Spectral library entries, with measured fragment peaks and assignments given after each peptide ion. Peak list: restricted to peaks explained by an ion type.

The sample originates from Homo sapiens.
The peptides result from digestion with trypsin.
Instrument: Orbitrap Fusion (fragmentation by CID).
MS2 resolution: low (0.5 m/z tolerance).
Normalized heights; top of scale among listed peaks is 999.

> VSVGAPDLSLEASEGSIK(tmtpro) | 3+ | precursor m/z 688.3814
396.2	48	b5-H2O
414.3	84	b5
451.3	999	y1
452.3	162	y1 iso1
462.9	27	y6 2+
564.4	127	y2
626.4	34	b7
651.5	43	y3
669.6	131	b14-H2O 2+
706.9	86	b15 2+
708.5	81	y4
739.4	56	b8
741.6	140	b16-H2O 2+
750.6	161	b16 2+
798.1	928	b17-H2O 2+
807.1	282	b17 2+
816.7	116	y13-H2O 2+
825.7	151	y13 2+
861.0	29	y14 2+
939.6	37	b10
1068.6	37	b11
1481.8	68	b16-H2O
Estimated probability: 99%

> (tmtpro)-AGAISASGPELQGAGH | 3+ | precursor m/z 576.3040
341.1	116	y4
404.8	300	y8 2+
431.9	306	b7 2+
451.4	999	b8-H2O 2+
460.4	110	b8 2+
469.1	113	y5
476.8	169	y10 2+
504.4	100	b3
555.9	157	y12 2+
564.3	200	y6-H2O or b10-H2O 2+
570.4	644	p-H2O 3+
617.4	90	b4
630.2	274	b11 2+
694.0	128	b12 2+
722.5	65	b13 2+
775.5	108	b6
808.4	577	y8
809.4	200	y8 iso1
862.5	68	b7
865.4	293	y9
866.4	79	y9 iso1
919.6	109	b8
952.4	140	y10
953.5	67	y10 iso1
Estimated probability: 99%

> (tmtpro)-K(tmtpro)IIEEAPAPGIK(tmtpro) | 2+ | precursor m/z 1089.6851
451.4	304	y1
718.5	999	y4
719.5	147	y4 iso1
730.9	76	b8 2+
737.5	186	b1
789.6	96	y5
808.1	132	b10 2+
850.7	251	b2
886.6	589	y6
887.7	152	y6 iso1
957.6	245	y7
958.7	70	y7 iso1
963.7	287	b3
964.6	67	b3 iso1
1068.6	138	y8-H2O
1080.8	183	p-H2O 2+
1092.8	69	b4
1215.7	143	y9
1221.8	425	b5
1222.8	146	b5 iso1
1264.9	64	a6
1292.9	908	b6
1293.8	225	b6 iso1
1328.8	96	y10
1389.9	58	b7
1432.9	88	a8
1441.9	117	y11
1460.9	875	b8
1462.0	226	b8 iso1
1728.0	263	b11
1729.0	150	b11 iso1
Estimated probability: 99%